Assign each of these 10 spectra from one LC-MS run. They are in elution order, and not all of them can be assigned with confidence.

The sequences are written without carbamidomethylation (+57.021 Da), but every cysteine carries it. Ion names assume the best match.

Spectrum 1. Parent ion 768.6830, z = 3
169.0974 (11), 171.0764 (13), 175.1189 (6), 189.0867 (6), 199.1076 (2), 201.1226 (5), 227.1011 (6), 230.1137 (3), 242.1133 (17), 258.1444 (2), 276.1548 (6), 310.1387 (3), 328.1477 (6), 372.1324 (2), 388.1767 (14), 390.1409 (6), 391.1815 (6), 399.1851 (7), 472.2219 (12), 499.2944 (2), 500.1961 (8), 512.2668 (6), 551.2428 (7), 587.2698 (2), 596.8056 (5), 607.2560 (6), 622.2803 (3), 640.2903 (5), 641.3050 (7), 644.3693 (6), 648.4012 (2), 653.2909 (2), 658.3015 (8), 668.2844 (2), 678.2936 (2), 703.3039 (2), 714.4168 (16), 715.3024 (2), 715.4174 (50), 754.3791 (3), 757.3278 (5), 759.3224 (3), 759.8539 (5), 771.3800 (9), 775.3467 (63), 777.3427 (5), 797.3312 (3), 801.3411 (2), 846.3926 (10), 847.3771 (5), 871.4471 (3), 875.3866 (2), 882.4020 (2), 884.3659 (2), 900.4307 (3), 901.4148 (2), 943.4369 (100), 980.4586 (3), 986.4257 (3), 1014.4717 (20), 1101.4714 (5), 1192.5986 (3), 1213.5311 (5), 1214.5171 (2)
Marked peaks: 276.1548 y(2); 391.1815 y(3); 607.2560 y(5); 678.2936 y(6); 775.3467 y(7); 388.1767 y(7)^2; 943.4369 y(9); 472.2219 y(9)^2; 1014.4717 y(10); 189.0867 b(2); 587.2698 b(6); 658.3015 b(7); 771.3800 b(8); 900.4307 b(9); 258.1444 y(2)-H2O; 171.0764 b(2)-H2O; 242.1133 b(3)-H2O; 640.2903 b(7)-H2O; 169.0974 internal-AP; 199.1076 internal-PE-CO; 227.1011 internal-PE; 230.1137 internal-TQ; 310.1387 internal-PET-H2O; 328.1477 internal-PET; 372.1324 internal-CTQ-H2O; 390.1409 internal-CTQ; 399.1851 internal-TAPE; 500.1961 internal-PASED
Peptide call: STAPETAIECTQAPAPASEDEK as its M+1 isotope (90%)
Mods: only the fixed ones | Cleavages seen: 12 of 21 | Residues whose order the peaks leave open: S1-T2, A3-T6, C10-Q12, P14-A15, S18-E19, E21-K22

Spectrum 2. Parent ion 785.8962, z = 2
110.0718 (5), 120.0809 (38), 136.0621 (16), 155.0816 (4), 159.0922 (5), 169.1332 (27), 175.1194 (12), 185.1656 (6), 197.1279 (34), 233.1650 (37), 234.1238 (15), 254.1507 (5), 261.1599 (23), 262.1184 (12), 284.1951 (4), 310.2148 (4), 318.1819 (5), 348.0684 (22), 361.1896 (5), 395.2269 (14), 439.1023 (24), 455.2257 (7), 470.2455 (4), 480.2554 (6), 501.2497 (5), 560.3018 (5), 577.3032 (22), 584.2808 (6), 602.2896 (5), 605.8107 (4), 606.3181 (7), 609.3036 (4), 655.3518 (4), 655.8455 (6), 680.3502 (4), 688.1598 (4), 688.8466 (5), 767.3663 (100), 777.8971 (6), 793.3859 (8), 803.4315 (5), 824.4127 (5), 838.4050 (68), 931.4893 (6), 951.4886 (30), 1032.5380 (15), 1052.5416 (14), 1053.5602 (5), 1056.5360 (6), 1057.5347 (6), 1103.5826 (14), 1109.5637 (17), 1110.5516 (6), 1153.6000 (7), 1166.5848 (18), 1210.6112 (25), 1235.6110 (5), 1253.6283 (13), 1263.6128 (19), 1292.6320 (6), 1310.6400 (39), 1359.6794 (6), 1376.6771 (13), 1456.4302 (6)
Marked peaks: 175.1194 y(1); 767.3663 y(7); 838.4050 y(8); 951.4886 y(9); 1052.5416 y(10); 1109.5637 y(11); 1166.5848 y(12); 1253.6283 y(13); 1310.6400 y(14); 261.1599 b(2); 318.1819 b(3); 1235.6110 y(13)-H2O; 1292.6320 y(14)-H2O; 501.2497 b(6)-H2O; 602.2896 b(7)-H2O; 1057.5347 b(12)-H2O; 233.1650 a(2); 120.0809 F immonium
Peptide call: FLGSGGTIAPSSFSSR (99%)
Mods: none | Error: -0.6 ppm | Cleavages seen: 9 of 15 | Residues whose order the peaks leave open: F1-L2, P10-S15

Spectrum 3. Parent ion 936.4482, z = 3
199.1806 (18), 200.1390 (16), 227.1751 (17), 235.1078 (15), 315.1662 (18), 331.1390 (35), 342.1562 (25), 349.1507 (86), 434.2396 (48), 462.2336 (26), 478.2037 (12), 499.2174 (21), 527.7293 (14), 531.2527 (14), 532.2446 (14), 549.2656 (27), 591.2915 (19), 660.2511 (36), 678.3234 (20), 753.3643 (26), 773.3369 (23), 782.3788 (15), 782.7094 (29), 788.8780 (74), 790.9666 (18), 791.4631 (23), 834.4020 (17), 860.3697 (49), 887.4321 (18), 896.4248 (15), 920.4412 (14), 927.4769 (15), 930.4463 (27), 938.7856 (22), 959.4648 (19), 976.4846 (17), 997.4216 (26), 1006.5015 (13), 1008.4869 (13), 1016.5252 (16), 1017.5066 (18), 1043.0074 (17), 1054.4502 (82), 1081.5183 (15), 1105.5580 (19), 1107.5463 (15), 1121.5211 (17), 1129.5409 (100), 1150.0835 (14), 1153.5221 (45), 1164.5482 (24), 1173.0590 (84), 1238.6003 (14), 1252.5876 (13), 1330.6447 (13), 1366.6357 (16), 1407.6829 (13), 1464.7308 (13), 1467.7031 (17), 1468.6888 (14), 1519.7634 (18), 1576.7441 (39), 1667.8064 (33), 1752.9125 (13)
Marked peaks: 342.1562 y(2); 660.2511 y(5); 773.3369 y(6); 860.3697 y(7); 997.4216 y(8); 499.2174 y(8)^2; 1054.4502 y(9); 527.7293 y(9)^2; 1153.5221 y(10); 1252.5876 y(11); 1366.6357 y(12); 1667.8064 y(15); 834.4020 y(15)^2; 959.4648 y(17)^2; 1129.5409 y(20)^2; 1173.0590 y(21)^2; 235.1078 b(2); 349.1507 b(3); 462.2336 b(4); 549.2656 b(5); 1017.5066 b(19)^2; 782.3788 y(14)-NH3^2; 1164.5482 y(21)-NH3^2; 331.1390 b(3)-H2O; 531.2527 b(5)-H2O; 532.2446 b(5)-NH3; 434.2396 a(4); 930.4463 precursor-NH3^3; 315.1662 internal-SNI; 478.2037 internal-PENH; 591.2915 internal-PENHI; 678.3234 internal-PENHIS
Peptide call: FSNISPENHISLTNVVGHSLGCTWH as its M+1 isotope (90%)
Mods: only the fixed ones | Cleavages seen: 15 of 24 | Residues whose order the peaks leave open: F1-S2, P6-N8, H9-I10, S11-T13, G21-T23, W24-H25

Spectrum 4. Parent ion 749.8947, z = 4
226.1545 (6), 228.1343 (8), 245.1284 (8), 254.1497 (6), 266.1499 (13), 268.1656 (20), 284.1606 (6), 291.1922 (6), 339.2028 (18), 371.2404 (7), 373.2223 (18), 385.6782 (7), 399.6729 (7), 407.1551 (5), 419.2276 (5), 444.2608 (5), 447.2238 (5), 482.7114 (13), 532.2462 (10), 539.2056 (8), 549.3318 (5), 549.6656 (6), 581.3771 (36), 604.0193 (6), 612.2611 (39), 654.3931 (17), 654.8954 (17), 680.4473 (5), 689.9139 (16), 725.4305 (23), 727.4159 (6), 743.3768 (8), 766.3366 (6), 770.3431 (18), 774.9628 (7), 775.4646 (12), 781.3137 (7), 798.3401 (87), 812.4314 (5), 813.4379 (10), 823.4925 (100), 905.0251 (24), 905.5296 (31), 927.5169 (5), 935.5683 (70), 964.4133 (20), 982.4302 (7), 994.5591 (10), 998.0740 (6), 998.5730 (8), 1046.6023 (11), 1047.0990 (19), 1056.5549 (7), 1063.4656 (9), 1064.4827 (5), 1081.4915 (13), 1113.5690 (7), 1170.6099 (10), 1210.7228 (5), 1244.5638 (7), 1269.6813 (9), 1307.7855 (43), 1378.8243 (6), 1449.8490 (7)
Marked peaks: 371.2404 y(3); 581.3771 y(5); 291.1922 y(5)^2; 680.4473 y(6); 935.5683 y(9); 1210.7228 y(11); 1307.7855 y(12); 654.3931 y(12)^2; 1378.8243 y(13); 689.9139 y(13)^2; 1449.8490 y(14); 725.4305 y(14)^2; 774.9628 y(15)^2; 823.4925 y(16)^2; 549.3318 y(16)^3; 905.0251 y(17)^2; 998.0740 y(19)^2; 1046.6023 y(20)^2; 226.1545 internal-KP; 245.1284 internal-PF; 266.1499 internal-PSV-H2O; 268.1656 internal-PVA; 284.1606 internal-PSV; 339.2028 internal-PVAA; 373.2223 internal-PFK; 444.2608 internal-APFK; 447.2238 internal-PSVY; 549.6656 y(16)^3+i; 654.8954 y(12)^2+i; 775.4646 y(15)^2+i; 905.5296 y(17)^2+i; 998.5730 y(19)^2+i; 1047.0990 y(20)^2+i
Peptide call: (+43.01)-M(+15.99)AVDQDWPSVYPVAAPFKPSAVPLPVR (90%)
Mods: carbamylation on the N-terminus and oxidation on M1 | Error: +7.7 ppm | Cleavages seen: 13 of 26 | Residues whose order the peaks leave open: M1-W7, S9-V10, F17-K18, P19-A21, P23-L24, P25-R27

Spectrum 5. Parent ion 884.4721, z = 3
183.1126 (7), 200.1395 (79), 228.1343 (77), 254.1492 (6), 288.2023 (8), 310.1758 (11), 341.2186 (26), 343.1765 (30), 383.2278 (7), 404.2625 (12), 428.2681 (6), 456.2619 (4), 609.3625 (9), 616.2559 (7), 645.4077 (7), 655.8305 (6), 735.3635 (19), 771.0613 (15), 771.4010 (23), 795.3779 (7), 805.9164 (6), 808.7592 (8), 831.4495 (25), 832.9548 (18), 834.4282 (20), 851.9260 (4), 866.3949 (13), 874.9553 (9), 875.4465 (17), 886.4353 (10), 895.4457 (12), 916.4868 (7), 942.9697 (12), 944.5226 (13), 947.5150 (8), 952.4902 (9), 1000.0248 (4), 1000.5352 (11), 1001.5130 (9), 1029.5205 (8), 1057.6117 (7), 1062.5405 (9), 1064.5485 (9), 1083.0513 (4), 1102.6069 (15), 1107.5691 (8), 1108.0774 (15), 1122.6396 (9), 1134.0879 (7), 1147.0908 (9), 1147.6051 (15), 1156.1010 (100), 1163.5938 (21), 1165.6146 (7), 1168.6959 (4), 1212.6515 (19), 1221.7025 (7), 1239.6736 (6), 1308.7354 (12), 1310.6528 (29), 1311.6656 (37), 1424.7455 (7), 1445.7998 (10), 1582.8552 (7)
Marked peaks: 310.1758 y(2); 609.3625 y(5); 1122.6396 y(10); 1221.7025 y(11); 1308.7354 y(12); 1445.7998 y(13); 1582.8552 y(14); 1000.0248 y(18)^2; 1107.5691 y(20)^2; 1156.1010 y(21)^2; 1212.6515 y(22)^2; 808.7592 y(22)^3; 228.1343 b(2); 341.2186 b(3); 947.5150 y(17)-H2O^2; 1147.0908 y(21)-H2O^2; 200.1395 a(2); 616.2559 internal-PSQSTD; 1108.0774 y(20)^2+i
Peptide call: NILPSQSTDLHHSVGTELLSLVYK (90%)
Mods: none | Error: -0.8 ppm | Cleavages seen: 11 of 23 | Residues whose order the peaks leave open: N1-I2, S5-Q6, S7-L10, G15-L19, S20-V22, Y23-K24

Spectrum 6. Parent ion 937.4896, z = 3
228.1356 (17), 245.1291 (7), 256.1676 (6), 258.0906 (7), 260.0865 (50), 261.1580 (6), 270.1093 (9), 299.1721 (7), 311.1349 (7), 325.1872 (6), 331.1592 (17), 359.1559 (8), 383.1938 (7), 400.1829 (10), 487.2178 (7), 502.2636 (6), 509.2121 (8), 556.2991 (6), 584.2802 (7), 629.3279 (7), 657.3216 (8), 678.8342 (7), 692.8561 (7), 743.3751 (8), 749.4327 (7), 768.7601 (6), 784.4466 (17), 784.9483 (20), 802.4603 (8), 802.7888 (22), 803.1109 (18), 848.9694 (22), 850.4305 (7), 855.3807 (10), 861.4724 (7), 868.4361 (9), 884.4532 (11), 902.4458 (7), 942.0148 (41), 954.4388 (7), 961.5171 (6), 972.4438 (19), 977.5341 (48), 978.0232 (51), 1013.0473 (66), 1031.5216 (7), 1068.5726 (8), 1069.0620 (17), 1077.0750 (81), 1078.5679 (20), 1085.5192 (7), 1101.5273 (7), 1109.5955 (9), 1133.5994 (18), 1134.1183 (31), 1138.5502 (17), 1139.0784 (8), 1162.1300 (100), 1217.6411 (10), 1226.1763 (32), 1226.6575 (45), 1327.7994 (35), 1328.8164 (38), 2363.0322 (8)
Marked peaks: 784.4466 y(15)^2; 848.9694 y(16)^2; 942.0148 y(17)^2; 977.5341 y(18)^2; 1013.0473 y(19)^2; 1077.0750 y(20)^2; 1133.5994 y(21)^2; 1162.1300 y(22)^2; 1226.1763 y(23)^2; 260.0865 b(3); 359.1559 b(4); 487.2178 b(5); 657.3216 b(7); 1068.5726 y(20)-NH3^2; 1217.6411 y(23)-NH3^2; 331.1592 a(4); 629.3279 a(7); 228.1356 internal-VQ; 299.1721 internal-QGL; 400.1829 internal-GDVQ; 784.9483 y(15)^2+i
Peptide call: SGDVQGLQAAWEALQTSGRPITPGTLR as its M+1 isotope (90%)
Mods: none | Cleavages seen: 10 of 26 | Residues whose order the peaks leave open: S1-D3, A13-R27

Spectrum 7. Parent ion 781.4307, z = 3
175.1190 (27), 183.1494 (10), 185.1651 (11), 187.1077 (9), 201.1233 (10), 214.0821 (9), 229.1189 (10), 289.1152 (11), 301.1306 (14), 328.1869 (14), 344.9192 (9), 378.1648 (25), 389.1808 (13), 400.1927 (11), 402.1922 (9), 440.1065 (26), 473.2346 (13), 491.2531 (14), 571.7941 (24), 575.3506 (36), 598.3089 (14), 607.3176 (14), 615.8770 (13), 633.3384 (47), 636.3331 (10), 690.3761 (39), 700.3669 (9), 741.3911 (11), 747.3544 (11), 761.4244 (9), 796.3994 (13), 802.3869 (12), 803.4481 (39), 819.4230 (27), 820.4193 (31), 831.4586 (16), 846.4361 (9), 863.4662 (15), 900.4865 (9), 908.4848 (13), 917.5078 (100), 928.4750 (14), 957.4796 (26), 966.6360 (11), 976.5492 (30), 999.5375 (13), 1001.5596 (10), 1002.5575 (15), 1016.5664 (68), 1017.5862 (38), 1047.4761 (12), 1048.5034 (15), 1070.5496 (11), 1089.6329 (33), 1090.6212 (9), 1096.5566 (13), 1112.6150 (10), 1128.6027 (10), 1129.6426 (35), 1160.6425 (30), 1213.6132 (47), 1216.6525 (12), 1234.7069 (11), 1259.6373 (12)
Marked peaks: 175.1190 y(1); 575.3506 y(5); 690.3761 y(6); 803.4481 y(7); 917.5078 y(8); 1016.5664 y(9); 1129.6426 y(10); 900.4865 y(17)^2; 571.7941 b(11)^2; 1213.6132 b(12); 607.3176 b(12)^2; 999.5375 y(9)-NH3; 1112.6150 y(10)-NH3; 761.4244 y(15)-H2O^2; 598.3089 b(12)-H2O^2
Peptide call: KTPESFLGPNAALVNLDSLVTR (90%)
Mods: none | Error: +2.6 ppm | Cleavages seen: 9 of 21 | Residues whose order the peaks leave open: K1-S5, F6-A11, S18-T21

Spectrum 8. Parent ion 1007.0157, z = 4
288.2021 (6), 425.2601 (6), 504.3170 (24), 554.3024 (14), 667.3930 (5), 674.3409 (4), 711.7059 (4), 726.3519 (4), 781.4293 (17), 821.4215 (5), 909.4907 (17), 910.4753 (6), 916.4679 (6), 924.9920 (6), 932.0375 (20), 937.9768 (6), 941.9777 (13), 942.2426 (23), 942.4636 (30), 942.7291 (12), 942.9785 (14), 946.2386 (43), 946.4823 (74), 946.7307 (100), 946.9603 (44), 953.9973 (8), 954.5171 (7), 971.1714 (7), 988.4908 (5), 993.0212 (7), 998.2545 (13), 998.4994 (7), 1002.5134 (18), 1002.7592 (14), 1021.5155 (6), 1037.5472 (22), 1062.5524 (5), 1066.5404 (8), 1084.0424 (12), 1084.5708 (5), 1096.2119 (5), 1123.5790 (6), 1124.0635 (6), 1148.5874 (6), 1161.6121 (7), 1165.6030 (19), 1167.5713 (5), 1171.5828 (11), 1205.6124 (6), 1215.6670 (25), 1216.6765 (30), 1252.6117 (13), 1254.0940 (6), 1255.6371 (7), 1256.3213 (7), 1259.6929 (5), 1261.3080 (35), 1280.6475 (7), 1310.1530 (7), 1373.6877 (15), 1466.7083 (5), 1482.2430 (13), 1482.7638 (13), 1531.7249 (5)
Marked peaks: 288.2021 y(2); 425.2601 y(3); 554.3024 y(4); 667.3930 y(5); 781.4293 y(6); 909.4907 y(7); 1037.5472 y(8); 1165.6030 y(9); 993.0212 y(16)^2; 1066.5404 y(17)^2; 1280.6475 y(21)^2; 1261.3080 y(33)^3; 1062.5524 b(10); 946.9603 b(18)^2; 726.3519 b(20)^3; 1373.6877 b(25)^2; 1148.5874 y(9)-NH3; 674.3409 b(13)-H2O^2; 937.9768 b(18)-H2O^2; 1002.5134 precursor-NH3^4; 1002.7592 precursor-NH3^4+i
Peptide call: EIPASQLSHVSESVNNSIFHQIAEQLQQQNLEHLR as its M+1 isotope (90%)
Mods: none | Cleavages seen: 15 of 34 | Residues whose order the peaks leave open: E1-I2, P3-V10, S11-V14, N15-I18, Q21-Q25, L34-R35

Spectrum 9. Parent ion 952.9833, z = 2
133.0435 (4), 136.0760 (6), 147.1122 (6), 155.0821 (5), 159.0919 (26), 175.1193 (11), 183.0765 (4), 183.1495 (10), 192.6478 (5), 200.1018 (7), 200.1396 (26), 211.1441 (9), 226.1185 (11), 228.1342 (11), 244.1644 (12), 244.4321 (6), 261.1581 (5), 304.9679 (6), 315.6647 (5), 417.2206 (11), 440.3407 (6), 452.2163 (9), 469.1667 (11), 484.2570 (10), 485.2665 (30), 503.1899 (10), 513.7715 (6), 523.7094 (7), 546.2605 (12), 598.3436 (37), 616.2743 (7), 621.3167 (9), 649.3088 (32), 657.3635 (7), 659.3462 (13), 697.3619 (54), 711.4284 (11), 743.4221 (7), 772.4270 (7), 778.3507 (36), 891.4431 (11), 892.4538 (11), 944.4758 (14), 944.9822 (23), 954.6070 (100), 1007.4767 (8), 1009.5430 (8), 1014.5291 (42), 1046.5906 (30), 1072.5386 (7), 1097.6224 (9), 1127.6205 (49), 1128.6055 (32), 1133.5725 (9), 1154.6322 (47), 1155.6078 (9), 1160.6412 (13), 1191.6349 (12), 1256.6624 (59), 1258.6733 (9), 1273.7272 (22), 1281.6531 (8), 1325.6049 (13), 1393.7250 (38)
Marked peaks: 175.1193 y(1); 417.2206 y(3); 546.2605 y(4); 659.3462 y(5); 772.4270 y(6); 1014.5291 y(8); 1127.6205 y(9); 1256.6624 y(10); 1393.7250 y(11); 697.3619 y(11)^2; 649.3088 b(5); 778.3507 b(6); 891.4431 b(7); 621.3167 a(5); 944.4758 precursor-NH3^2; 159.0919 W immonium; 892.4538 b(7)+i; 944.9822 precursor-NH3^2+i
Peptide call: (-17.03)-QTWIHEINQILENQR (99%)
Mods: cyclisation to pyroglutamate on the N-terminus | Error: -1.1 ppm | Cleavages seen: 9 of 14 | Residues whose order the peaks leave open: Q1-I4, N8-Q9, N13-Q14

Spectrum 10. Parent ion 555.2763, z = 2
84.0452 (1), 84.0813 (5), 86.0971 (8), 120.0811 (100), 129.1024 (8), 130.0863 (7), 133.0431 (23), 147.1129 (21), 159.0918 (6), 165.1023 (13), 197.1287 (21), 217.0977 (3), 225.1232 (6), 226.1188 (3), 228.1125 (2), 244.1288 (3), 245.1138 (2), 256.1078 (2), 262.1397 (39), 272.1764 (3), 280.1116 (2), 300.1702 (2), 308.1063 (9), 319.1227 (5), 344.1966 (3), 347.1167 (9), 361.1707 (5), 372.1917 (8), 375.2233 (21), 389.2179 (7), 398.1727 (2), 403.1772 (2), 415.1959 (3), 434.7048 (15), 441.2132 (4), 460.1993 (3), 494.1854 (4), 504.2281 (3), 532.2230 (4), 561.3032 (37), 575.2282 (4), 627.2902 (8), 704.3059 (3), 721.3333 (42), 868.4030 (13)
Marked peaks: 147.1129 y(1); 262.1397 y(2); 375.2233 y(3); 561.3032 y(4); 721.3333 y(5); 361.1707 y(5)^2; 868.4030 y(6); 434.7048 y(6)^2; 389.2179 b(3); 129.1024 y(1)-H2O; 130.0863 y(1)-NH3; 244.1288 y(2)-H2O; 245.1138 y(2)-NH3; 704.3059 y(5)-NH3; 225.1232 b(2)-NH3; 372.1917 b(3)-NH3; 532.2230 b(4)-NH3; 272.1764 internal-WL-CO; 280.1116 internal-FC-CO; 300.1702 internal-WL; 308.1063 internal-FC; 319.1227 internal-CW-CO; 347.1167 internal-CW; 415.1959 internal-WLD; 460.1993 internal-CWL; 494.1854 internal-FCW; 575.2282 internal-CWLD; 84.0452 Q-NH3 immonium; 84.0813 K-NH3 immonium; 86.0971 L/I immonium; 120.0811 F immonium; 133.0431 C(cam) immonium; 159.0918 W immonium
Peptide call: QLFCWLDK (50%); or QLFCWIDK (50%)

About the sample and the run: The sample was obtained from Homo sapiens. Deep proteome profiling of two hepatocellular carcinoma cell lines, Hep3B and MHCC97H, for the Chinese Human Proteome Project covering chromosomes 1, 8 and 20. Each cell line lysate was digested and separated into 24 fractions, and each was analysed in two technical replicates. Conditions of this sample: run type: fraction series; strain: MHCC97H; material: cells; health: hepatocellular carcinoma; method: Q Exactive, data-dependent LC-MS/MS; fraction: fraction 16. Fragmentation was carried out by HCD.